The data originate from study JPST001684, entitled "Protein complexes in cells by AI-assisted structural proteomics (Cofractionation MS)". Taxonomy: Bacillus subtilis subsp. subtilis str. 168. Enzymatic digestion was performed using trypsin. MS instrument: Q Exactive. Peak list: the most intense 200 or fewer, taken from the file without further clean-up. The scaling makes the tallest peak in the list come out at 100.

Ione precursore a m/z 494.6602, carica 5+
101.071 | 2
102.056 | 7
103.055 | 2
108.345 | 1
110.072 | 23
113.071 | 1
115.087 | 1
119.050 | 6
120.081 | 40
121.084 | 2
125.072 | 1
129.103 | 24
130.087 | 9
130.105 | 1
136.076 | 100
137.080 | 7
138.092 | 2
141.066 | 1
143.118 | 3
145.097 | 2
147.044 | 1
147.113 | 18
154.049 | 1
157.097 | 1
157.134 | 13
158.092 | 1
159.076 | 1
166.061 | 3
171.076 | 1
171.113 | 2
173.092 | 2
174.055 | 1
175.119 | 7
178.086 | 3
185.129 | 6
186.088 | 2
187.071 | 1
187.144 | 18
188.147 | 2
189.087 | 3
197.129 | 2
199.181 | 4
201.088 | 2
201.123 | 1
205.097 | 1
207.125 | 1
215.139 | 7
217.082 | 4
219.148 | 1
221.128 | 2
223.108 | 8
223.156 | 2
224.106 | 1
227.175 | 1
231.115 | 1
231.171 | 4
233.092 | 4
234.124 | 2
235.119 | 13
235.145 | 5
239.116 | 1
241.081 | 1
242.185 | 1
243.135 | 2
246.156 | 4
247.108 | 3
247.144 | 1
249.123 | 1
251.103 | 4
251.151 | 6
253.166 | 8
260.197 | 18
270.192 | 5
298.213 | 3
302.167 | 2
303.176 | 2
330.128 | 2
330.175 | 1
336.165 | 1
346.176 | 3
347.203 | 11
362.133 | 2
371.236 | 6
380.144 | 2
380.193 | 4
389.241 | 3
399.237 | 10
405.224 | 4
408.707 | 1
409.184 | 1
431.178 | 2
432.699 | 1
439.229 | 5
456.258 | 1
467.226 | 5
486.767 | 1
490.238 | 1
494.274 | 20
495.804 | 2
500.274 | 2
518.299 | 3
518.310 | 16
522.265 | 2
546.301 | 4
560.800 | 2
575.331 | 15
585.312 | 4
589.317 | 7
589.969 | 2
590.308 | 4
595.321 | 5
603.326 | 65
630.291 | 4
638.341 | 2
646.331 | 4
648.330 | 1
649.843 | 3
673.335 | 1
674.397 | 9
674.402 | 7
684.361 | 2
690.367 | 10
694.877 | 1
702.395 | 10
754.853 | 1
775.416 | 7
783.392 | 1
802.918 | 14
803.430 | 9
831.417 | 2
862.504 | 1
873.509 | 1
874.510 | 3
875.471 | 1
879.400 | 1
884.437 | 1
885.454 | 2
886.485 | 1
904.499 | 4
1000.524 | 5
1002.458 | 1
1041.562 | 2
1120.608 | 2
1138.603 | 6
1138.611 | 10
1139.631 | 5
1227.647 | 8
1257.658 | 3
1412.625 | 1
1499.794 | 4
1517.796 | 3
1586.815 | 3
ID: IREFGVYSELHPHTLTAEEIK, probability 99%
Modifications: none
Theoretical neutral mass: 2468.2700 Da
Intensity explained: 71%
Backbone bonds with an ion: 17 of 20
Protein: GMP synthase [glutamine-hydrolyzing] (guaA, P29727)
Protein positions: 26-46
Neutral mass: 2468.265 Da
Order not fixed by the main ion series: I1-R2, T14-L15, A17-E18
Annotated peaks:
mz,ion
102.056,Imm-E
110.072,Imm-H
120.081,Imm-F
121.084,Imm-F 13C
129.103,y1-H2O
130.087,y1-NH3
130.105,y1-H2O 13C
136.076,Imm-Y
137.080,Imm-Y 13C
145.097,internal-TA-CO
147.113,y1
157.097,internal-GV
173.092,internal-TA
187.144,internal-TL-CO
188.147,internal-TL-CO 13C
189.087,internal-SE-CO
197.129,internal-TL-H2O
201.088,internal-AE
205.097,internal-FG
207.125,internal-HP-CO
215.139,internal-TL
217.082,internal-SE
223.108,internal-YS-CO
223.156,internal-LH-CO
233.092,internal-YS-H2O
235.119,internal-HP
239.116,internal-HT
242.185,y2-H2O
243.135,internal-EL
251.103,internal-YS
251.151,internal-LH
253.166,b2-NH3
260.197,y2
270.192,b2
302.167,b5^2+
330.128,internal-AEE
336.165,internal-PHT
362.133,internal-YSE-H2O
371.236,a3
380.144,internal-YSE
380.193,internal-ELH
389.241,y3
399.237,b3
431.178,internal-TAEE
467.226,internal-FGVY
490.238,internal-REFG
500.274,y4-H2O
518.310,a4
546.301,b4
560.800,y10-H2O^2+
575.331,a5
585.312,b5-H2O
589.317,y5
589.969,y15^3+
603.326,b5
638.341,y11^2+
673.335,y6-NH3
674.397,a6
690.367,y6
694.877,y12^2+
702.395,b6
783.392,b13^2+
802.918,y14^2+
886.485,y8-H2O
904.499,y8
1041.562,y9
1120.608,y10-H2O
1138.611,y10
1257.658,y11-H2O
1499.794,y13-H2O
1517.796,y13
1586.815,y14-H2O